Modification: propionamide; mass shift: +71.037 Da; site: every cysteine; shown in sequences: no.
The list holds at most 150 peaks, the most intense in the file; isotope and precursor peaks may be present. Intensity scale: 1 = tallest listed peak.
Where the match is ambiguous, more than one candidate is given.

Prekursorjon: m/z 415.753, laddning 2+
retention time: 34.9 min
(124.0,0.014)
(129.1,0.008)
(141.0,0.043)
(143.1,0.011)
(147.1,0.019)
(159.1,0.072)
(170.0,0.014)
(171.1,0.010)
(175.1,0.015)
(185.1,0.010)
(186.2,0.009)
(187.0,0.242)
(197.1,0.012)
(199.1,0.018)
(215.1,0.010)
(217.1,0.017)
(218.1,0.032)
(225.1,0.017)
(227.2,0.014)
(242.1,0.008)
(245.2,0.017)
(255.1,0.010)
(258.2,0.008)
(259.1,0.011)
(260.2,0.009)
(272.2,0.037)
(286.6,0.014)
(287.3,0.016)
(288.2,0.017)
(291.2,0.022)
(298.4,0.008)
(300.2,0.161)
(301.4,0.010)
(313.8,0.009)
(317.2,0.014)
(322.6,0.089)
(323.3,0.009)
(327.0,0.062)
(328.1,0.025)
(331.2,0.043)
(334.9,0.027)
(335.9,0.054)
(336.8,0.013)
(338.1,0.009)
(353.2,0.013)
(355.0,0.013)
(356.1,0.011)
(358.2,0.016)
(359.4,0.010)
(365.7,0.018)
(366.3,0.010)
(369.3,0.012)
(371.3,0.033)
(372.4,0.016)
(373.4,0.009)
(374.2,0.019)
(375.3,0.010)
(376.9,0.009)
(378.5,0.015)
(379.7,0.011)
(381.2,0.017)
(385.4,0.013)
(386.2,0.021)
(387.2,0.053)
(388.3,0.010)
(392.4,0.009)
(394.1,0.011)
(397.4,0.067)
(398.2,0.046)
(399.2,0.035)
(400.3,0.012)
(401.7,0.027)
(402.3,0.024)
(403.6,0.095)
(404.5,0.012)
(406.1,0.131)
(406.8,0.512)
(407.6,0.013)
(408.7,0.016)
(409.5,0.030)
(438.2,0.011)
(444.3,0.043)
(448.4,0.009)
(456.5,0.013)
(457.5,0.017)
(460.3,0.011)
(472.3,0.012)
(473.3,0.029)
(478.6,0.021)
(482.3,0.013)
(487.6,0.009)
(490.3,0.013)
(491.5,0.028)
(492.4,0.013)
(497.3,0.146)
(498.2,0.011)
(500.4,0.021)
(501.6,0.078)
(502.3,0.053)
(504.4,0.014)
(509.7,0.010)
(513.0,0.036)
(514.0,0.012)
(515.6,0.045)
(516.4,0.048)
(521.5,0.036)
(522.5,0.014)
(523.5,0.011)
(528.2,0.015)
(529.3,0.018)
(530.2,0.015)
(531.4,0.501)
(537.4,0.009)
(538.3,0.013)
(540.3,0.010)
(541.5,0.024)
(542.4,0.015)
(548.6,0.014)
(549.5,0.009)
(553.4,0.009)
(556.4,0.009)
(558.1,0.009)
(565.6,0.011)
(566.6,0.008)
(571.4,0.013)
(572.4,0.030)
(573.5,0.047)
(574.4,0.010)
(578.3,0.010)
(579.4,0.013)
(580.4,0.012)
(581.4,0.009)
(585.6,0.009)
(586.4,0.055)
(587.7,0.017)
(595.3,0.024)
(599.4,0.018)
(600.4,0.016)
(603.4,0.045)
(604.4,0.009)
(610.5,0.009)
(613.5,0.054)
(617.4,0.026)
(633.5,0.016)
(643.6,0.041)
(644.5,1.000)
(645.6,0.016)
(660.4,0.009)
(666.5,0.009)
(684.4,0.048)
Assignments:
ion	m/z
a2	159.1
b2	187.0
y2	218.1
a3	272.2
b3	300.2
y6^2+	322.6
y3	331.2
b4	387.2
b4 isotope	388.3
precursor-H2O^2+	406.8
y4	444.3
b5	500.4
y5	531.4
b6-H2O	595.3
b6	613.5
y6	644.5
y6 isotope	645.6
b7	684.4
Candidate: GEISLLAK - firm
Chemical formula: C37H67N9O12
Monoisotopic mass: 829.4909 Da
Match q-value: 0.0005

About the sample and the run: Sample details: run type: fraction series; organism: Methanosaeta and Candidatus Velamenicoccus archaeovorus (enrichment culture); material: cells; medium: methanogenic medium with limonene as carbon source; fraction: gel slice 10. Digested with trypsin. Acquisition: CID on LTQ Orbitrap Velos. Fragment masses are of low resolution, good to about 0.5 m/z.